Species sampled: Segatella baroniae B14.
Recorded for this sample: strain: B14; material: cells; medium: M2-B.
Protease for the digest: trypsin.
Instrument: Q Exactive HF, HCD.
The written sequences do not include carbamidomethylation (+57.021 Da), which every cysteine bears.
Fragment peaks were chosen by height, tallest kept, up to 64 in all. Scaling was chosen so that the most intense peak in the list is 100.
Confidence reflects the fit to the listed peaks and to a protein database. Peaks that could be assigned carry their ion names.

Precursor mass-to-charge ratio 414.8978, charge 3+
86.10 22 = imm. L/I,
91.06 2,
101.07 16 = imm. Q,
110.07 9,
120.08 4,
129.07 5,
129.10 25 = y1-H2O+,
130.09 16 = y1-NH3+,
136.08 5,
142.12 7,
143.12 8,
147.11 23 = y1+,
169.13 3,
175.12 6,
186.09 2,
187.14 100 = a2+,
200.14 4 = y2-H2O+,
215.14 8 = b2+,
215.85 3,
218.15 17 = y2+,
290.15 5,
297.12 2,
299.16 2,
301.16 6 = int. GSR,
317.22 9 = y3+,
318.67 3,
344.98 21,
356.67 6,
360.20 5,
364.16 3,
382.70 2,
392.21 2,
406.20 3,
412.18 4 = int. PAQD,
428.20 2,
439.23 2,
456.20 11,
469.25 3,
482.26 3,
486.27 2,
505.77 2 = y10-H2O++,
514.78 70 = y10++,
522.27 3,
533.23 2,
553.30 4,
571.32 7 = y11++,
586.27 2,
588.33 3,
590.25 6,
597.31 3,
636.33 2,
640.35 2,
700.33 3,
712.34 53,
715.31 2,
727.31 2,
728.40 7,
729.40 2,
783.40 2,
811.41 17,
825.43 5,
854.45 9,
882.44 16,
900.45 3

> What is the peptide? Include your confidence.
- TIGSRPAQDVAK (99%)

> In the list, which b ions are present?
b2.